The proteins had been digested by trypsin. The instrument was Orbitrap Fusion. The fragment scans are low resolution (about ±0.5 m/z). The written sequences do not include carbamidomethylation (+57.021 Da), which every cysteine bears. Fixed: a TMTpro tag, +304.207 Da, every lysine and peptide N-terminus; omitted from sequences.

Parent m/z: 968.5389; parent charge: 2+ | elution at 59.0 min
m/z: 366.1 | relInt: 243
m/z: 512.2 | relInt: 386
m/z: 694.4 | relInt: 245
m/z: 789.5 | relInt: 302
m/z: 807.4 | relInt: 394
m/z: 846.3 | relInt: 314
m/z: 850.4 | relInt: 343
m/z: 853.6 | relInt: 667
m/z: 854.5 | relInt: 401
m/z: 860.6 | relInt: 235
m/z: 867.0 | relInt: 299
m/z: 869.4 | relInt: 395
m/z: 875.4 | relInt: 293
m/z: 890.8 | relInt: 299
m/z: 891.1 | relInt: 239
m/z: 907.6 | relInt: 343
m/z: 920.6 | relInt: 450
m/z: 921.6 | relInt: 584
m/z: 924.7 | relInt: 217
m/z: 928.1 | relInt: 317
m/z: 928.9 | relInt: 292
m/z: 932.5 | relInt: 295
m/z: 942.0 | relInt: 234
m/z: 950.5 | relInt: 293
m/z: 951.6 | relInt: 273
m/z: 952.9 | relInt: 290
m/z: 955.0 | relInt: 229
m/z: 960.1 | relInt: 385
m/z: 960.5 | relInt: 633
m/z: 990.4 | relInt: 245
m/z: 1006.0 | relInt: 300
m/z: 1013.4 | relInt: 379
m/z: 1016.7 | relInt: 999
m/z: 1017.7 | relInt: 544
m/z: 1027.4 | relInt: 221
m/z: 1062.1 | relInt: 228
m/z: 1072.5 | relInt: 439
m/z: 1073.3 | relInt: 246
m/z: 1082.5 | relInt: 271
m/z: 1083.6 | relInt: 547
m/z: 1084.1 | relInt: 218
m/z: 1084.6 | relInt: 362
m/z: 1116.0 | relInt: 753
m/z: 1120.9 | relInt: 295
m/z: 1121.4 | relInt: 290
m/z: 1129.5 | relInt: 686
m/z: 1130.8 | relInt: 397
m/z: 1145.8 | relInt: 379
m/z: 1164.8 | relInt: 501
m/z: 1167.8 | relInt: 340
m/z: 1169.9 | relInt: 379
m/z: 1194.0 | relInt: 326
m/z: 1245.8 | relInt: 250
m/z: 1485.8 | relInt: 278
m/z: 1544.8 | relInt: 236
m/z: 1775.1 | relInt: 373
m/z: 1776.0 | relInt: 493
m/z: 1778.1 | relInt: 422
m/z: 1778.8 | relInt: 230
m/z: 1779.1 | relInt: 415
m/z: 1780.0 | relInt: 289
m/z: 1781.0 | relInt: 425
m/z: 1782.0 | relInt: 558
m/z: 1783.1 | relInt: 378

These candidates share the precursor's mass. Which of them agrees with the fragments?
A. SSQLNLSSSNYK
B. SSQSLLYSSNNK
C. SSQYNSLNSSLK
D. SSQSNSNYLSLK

Answer: B, SSQSLLYSSNNK.

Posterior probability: 0.99
Fragment assignments:
b(4)+ 694.4
b(5)-H2O+ 789.5
b(5)+ 807.4
y(5)+ 853.6
y(5)+ M+1 854.5
b(6)+ 920.6
y(6)+ 1016.7
y(6)+ M+1 1017.7
b(7)+ 1083.6
y(7)+ 1129.5
b(11)+ 1485.8
y(11)+ 1544.8